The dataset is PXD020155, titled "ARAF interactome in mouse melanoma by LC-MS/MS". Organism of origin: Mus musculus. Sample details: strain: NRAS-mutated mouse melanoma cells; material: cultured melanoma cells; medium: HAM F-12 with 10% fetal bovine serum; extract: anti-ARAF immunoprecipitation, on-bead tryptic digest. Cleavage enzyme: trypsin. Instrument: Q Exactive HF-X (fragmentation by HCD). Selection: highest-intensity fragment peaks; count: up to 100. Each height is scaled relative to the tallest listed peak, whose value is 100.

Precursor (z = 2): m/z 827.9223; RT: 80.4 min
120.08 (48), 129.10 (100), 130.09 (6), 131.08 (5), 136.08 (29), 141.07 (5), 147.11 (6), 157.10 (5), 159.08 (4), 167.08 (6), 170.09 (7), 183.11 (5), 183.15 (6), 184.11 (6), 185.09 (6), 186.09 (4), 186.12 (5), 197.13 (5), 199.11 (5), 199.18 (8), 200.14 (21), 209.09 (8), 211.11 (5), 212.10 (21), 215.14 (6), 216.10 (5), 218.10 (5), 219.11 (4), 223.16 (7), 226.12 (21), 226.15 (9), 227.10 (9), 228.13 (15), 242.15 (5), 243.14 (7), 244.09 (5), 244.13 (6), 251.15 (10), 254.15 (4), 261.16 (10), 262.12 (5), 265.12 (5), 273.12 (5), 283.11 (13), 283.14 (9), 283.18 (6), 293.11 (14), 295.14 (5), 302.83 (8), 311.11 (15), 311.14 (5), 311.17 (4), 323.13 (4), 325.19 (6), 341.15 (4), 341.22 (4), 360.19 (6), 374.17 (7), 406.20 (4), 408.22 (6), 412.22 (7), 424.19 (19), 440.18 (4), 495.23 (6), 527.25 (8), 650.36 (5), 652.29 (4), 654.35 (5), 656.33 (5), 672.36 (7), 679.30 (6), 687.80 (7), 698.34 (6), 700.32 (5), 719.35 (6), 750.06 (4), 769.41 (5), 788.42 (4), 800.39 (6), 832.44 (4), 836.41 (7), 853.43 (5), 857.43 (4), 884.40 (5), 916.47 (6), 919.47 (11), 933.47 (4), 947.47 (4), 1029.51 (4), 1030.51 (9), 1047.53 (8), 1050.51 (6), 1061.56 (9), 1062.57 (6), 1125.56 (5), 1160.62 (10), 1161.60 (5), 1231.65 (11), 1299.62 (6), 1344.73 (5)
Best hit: M(ox)YLALQSLEQDLSK [99%]
Intensity explained: 32%
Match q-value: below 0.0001
Protein: Mediator of RNA polymerase II transcription subunit 1 (Med1, Q925J9)
Protein positions: 173-186
Species: Mus musculus
Stretches of unproven order: M1-Y2, E9-S13
Assignments:
- y1-H2O, 129.10
- y1-NH3, 130.09
- Y immonium, 136.08
- y1, 147.11
- a2, 283.11
- b2, 311.11
- b3-CH4SO, 360.19
- b3, 424.19
- b4, 495.23
- y6, 719.35
- y7, 832.44
- y8, 919.47
- y9-H2O, 1029.51
- y9-NH3, 1030.51
- y9, 1047.53
- y10, 1160.62
- y11, 1231.65
- y12, 1344.73